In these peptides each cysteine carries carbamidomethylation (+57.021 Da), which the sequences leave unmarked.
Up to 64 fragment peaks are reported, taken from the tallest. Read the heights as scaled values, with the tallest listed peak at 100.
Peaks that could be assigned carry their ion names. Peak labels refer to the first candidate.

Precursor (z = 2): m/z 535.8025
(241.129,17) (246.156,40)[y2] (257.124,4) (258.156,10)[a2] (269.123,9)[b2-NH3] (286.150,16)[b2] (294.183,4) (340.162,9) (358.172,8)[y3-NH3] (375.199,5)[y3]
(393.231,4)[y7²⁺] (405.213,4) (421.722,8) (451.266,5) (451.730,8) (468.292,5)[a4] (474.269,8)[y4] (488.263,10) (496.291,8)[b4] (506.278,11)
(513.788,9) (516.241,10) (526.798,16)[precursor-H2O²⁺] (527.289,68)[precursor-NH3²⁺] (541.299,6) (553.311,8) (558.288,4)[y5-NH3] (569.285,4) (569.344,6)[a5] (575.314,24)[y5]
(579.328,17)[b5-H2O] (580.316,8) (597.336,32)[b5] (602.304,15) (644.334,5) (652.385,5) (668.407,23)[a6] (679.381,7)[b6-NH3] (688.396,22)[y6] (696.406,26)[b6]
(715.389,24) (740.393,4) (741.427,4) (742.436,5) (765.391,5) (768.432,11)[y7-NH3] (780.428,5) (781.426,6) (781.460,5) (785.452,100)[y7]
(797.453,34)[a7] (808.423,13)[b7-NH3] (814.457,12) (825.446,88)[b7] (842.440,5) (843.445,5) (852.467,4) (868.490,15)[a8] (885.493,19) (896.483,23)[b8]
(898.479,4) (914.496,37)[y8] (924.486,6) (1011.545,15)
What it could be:
#1 REPLTVEAR, probability 0.99
PTMs: none; Calculated monoisotopic mass: 1069.5880 Da; Bonds covered: 8 of 8; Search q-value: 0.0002

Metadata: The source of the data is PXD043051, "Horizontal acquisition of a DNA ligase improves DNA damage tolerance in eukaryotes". The biological material was derived from Adineta vaga. Sample details: material: whole animal soluble protein extract. Protease used: trypsin. For these measurements the instrument was timsTOF Pro.